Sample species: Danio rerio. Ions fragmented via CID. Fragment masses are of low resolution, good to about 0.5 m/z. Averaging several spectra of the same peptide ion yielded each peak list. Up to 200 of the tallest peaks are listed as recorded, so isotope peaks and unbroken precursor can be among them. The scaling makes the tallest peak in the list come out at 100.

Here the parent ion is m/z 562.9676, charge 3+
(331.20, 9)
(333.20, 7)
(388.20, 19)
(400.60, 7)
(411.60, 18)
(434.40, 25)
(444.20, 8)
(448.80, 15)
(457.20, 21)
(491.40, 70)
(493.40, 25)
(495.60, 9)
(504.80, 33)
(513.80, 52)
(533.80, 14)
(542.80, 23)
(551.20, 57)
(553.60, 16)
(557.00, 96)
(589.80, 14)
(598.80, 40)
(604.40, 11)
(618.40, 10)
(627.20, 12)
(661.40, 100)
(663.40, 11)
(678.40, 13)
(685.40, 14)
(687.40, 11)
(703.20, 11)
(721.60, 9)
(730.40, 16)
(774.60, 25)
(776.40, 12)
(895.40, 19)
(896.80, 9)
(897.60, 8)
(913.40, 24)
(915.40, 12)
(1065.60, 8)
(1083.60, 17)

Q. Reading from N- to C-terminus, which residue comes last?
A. K (lysine).

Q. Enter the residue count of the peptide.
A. The peptide has 16 residues.

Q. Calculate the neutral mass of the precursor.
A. Taking the proton mass 1.00728 off the m/z and then multiplying by 3 gives 1685.881 Da.

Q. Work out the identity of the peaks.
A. 333.20 y2; 434.40 y3; 491.40 y4; 604.40 y5; 661.40 y6; 331.20 y6++; 774.60 y7; 444.20 y8++; 730.40 y14++; 703.20 b7; 400.60 b8++; 913.40 b9; 513.80 b10++; 1083.60 b11; 598.80 b12++; 721.60 y14-H2O++; 685.40 b7-H2O; 504.80 b10-H2O++; 1065.60 b11-H2O; 618.40 b13-H2O++; 457.20 b5 or b9++; 557.00 precursor-H2O+++

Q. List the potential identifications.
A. LNTGADMPILGLGTWK
Match confidence: confident, 99%

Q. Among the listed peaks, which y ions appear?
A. y2, y3, y4, y5, y6, y7, y8 and y14.

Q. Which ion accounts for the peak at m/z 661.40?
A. For m/z 661.40, the assignment is y6: the last 6 residues (GLGTWK), charge 1+.

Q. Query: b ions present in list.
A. b7, b8, b9, b10, b11 and b12.

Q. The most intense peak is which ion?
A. m/z 661.40 is y6: the last 6 residues (GLGTWK), charge 1+.